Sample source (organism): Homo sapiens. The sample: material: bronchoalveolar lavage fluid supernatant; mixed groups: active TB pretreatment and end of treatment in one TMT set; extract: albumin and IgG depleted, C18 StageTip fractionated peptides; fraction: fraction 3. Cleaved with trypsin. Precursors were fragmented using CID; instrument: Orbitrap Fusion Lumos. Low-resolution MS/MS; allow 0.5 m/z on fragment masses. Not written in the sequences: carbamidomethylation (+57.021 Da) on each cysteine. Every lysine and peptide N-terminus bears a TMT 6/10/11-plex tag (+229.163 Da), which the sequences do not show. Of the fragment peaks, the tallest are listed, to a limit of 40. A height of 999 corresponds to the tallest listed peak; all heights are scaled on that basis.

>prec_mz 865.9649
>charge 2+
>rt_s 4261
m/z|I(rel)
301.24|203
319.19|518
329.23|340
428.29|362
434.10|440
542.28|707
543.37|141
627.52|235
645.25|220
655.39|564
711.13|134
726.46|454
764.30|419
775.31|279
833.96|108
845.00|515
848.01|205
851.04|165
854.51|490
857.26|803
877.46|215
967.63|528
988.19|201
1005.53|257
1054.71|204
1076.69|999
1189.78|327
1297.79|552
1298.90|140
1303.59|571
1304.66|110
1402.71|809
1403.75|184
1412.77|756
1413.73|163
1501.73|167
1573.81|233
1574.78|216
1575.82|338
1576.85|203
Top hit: VVNIAQLSQDDSGR
How sure: almost certain
Mods: only the fixed ones; Theoretical neutral mass: 1729.9162 Da; Bonds covered: 10 of 13; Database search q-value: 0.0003; Source protein: Polymeric immunoglobulin receptor (PIGR, P01833); Position in protein: 94-107; Species: Homo sapiens; Neutral mass: 1729.915 Da; Termini: one end was not made by the enzyme
Assigned peaks:
- 319.19: y3 +SGR
- 434.10: y4 +D
- 764.30: y7 +SQD
- 877.46: y8 +L
- 1005.53: y9 +Q
- 1303.59: y12 +NIA
- 1402.71: y13 +V
- 329.23: b1 +V
- 428.29: b2 +V
- 542.28: b3 +N
- 655.39: b4 +I
- 726.46: b5 +A
- 854.51: b6 +Q
- 967.63: b7 +L
- 1054.71: b8 +S
- 1297.79: b10 +QD
- 1412.77: b11 +D
- 301.24: a1
- 627.52: a4
- 857.26: p-H2O²⁺
- 543.37: b3 M+1
- 1298.90: b10 M+1
- 1304.66: y12 M+1
- 1403.75: y13 M+1
- 1413.73: b11 M+1